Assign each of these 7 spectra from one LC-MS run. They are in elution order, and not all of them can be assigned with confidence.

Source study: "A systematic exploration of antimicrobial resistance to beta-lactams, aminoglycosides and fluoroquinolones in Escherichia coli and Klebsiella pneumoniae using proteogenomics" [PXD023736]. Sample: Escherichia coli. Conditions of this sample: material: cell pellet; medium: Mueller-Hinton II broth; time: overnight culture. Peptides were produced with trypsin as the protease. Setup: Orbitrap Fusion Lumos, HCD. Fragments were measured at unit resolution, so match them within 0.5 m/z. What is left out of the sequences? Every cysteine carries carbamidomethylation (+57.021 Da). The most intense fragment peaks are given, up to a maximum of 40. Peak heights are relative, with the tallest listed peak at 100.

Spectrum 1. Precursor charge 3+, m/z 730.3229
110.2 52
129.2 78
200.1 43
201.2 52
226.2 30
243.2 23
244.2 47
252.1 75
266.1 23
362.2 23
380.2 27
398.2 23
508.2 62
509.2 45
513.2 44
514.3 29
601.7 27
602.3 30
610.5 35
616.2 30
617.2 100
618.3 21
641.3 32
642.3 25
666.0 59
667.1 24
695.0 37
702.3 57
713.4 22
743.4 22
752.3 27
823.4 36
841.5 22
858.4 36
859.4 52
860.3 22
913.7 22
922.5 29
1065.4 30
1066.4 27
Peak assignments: 110.2: H immonium | 200.1: y2-H2O | 252.1: b2 | 362.2: b3-H2O | 380.2: b3 | 508.2: b4 | 601.7: b10++ | 666.0: b11++ | 743.4: b13++ or y7-H2O | 841.5: y15++ | 858.4: y8 | 913.7: b16-H2O++ or b16-NH3++ | 922.5: b16++ | 1065.4: b9
Possible identities:
1. HNQQPTETEHQ[+0.9840]PGNEDKQA - outside chance
2. HNQQ[+0.9840]PTETEHQPGNEDKQA - outside chance
3. HNQQPTETEHQPGN[+0.9840]EDKQA - outside chance

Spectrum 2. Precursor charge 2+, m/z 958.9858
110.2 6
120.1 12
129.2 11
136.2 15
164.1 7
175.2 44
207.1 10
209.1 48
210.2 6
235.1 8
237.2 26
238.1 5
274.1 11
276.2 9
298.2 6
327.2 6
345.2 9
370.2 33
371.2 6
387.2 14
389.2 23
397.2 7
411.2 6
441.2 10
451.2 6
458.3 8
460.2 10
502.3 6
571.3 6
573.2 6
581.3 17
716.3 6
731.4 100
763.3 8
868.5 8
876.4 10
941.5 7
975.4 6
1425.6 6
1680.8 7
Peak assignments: 136.2: Y immonium | 175.2: y1 | 209.1: a2 | 237.2: b2 | 571.3: b6-H2O | 763.3: y7 | 876.4: y8 | 975.4: y9 | 1425.6: y12 | 1680.8: y15
Possible identities:
1. HVPGTPYW[+3.9949]VITNTNTGR - uncertain

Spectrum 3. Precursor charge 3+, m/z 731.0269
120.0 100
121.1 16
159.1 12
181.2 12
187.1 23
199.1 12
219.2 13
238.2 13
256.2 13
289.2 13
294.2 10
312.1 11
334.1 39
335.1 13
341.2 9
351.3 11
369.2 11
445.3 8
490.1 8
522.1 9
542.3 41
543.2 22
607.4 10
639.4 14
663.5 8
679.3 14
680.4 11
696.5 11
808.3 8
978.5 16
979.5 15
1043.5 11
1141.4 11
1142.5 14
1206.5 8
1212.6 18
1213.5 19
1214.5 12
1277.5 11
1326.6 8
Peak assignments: 120.0: F immonium | 159.1: a2 or y3++ | 187.1: b2 | 294.2: b6++ | 334.1: b3 | 445.3: y5 | 490.1: b5 | 522.1: y10++ | 542.3: y6 | 679.3: y7 | 808.3: y8
Possible identities:
1. DAFVGPTLIAYSM[+15.9949]EHPGAAAR via the M+1 peak - outside chance

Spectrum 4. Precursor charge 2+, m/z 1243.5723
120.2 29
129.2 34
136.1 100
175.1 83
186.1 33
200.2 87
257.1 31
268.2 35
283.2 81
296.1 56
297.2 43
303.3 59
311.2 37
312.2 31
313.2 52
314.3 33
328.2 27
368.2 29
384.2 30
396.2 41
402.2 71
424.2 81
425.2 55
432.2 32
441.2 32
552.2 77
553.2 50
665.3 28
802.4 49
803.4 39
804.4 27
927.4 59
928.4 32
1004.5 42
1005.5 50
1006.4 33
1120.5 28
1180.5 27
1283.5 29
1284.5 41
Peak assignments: 120.2: F immonium | 136.1: Y immonium | 175.1: y1 | 296.1: b3-NH3 | 303.3: y2 | 313.2: b3 | 424.2: b4-NH3 | 432.2: y3 | 441.2: b4 | 552.2: b5-NH3 | 665.3: b6-NH3 | 927.4: b8 | 928.4: b8 isotope | 1005.5: y8 | 1006.4: y8 isotope | 1120.5: y9 | 1283.5: y10
Possible identities:
1. QLAQQLNMEFYDSDQ[+0.9840]EIEKR - favoured

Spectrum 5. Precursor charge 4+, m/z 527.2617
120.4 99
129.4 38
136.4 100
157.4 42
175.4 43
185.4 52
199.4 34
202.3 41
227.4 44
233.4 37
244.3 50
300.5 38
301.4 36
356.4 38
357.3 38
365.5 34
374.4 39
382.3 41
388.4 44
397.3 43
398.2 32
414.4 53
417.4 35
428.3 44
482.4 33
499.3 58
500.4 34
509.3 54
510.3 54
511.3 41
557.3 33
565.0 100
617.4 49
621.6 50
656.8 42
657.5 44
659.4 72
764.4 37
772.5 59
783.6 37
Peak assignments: 136.4: Y immonium | 175.4: y1 | 382.3: b3 | 397.3: b6++ | 417.4: y3 | 565.0: y9++ | 621.6: y10++ | 659.4: y5 | 772.5: y6
Possible identities:
1. HEDM[+15.9949]YTAINELINKLER via the M+1 peak - uncertain
2. HEDM[+15.9949]YTAIN[+0.9840]ELINKLER - outside chance
Species: Escherichia coli

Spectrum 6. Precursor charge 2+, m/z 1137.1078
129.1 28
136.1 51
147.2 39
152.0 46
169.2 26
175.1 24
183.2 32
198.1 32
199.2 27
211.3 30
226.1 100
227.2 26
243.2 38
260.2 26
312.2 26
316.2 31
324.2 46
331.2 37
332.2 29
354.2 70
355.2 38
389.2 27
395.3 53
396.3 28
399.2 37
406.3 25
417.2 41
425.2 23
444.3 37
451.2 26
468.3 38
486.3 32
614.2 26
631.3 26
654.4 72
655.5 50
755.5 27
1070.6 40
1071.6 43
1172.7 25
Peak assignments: no ion series assigned
Possible identities: unidentified

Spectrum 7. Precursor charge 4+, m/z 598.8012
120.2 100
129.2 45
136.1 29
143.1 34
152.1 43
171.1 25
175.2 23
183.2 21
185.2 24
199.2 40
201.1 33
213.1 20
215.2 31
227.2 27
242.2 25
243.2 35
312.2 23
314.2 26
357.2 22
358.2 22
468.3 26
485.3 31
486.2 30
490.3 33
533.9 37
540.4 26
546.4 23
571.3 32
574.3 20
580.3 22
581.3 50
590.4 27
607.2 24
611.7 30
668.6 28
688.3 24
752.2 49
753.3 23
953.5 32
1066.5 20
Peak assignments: 120.2: F immonium | 129.2: a1 | 136.1: Y immonium | 242.2: y2-H2O | 490.3: b4 | 533.9: y9++ | 546.4: y5 | 590.4: y10++ | 607.2: b10++ | 752.2: b6 | 753.3: b6 isotope | 953.5: y8 | 1066.5: y9 or b18++
Possible identities:
1. RGFEM[+15.9949]DFAELLLEDYKASLK via the M+1 peak - outside chance